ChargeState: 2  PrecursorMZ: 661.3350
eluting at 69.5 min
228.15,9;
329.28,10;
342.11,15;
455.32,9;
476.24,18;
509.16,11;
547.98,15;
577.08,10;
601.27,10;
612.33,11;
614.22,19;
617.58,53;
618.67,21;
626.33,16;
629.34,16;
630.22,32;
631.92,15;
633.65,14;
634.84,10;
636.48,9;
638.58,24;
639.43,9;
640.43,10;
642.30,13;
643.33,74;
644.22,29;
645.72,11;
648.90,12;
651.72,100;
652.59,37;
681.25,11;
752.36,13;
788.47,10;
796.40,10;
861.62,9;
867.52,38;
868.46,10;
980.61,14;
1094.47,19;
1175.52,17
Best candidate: NLNIAQM[+15.9949]M[+15.9949]QVK
Confidence: 99%
Lower-ranked matches: none found
Calculated monoisotopic mass: 1320.6530 Da
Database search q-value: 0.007
Neutral mass: 1320.655 Da
Interpreted peaks: y6 at 796.40 | y7 at 867.52 | y8 at 980.61 | y9 at 1094.47 | y9^2 at 547.98 | b2 at 228.15 | b3 at 342.11 | b4 at 455.32 | b10 at 1175.52 | b5-NH3 at 509.16 | a6 at 626.33 | y7 iso1 at 868.46

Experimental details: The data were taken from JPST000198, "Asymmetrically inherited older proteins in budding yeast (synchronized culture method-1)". The sample is from Saccharomyces cerevisiae. The sample: material: daughter cells; treatment: alpha-factor synchronization; time: one cell cycle after G1 release; fraction: fraction 19. Proteolysis was carried out with trypsin. The instrument used was LTQ Orbitrap. Low-resolution MS/MS; allow 0.5 m/z on fragment masses.